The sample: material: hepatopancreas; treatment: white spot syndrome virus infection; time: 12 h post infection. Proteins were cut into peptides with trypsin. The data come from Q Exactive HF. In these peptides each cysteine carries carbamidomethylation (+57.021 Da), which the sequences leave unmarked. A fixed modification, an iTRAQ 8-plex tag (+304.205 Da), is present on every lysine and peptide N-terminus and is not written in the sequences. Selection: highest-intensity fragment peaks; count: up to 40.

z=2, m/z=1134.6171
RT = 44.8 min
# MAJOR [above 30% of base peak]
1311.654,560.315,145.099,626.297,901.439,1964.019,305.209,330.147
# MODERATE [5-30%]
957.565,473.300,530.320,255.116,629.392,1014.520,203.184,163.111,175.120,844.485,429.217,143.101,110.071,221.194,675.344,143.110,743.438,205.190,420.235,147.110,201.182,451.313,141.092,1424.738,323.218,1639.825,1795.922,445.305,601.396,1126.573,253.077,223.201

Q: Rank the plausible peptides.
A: PAGVNTLPAELPEDLQGSR
Probability correct: 99%
Also possible: nothing close

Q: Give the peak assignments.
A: 175.120 (y1), 429.217 (y4-18), 445.305 (a2), 473.300 (b2), 530.320 (b3), 560.315 (y5), 601.396 (a4), 629.392 (b4), 675.344 (y6), 743.438 (b5), 844.485 (b6), 901.439 (y8), 957.565 (b7), 1014.520 (y9), 1311.654 (y12), 1424.738 (y13), 1639.825 (y15), 1795.922 (y17)

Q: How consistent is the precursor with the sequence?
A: Referenced to the computed m/z of 1134.6105, the error is +5.8 ppm.

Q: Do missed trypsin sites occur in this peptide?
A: No, none.

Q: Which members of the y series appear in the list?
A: y1, y5, y6, y8, y9, y12, y13, y15 and y17.

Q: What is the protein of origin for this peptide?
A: Putative proline-rich extensin-like protein EPR1 (C7M84_020490, A0A3R7LX94), residues 109 to 127.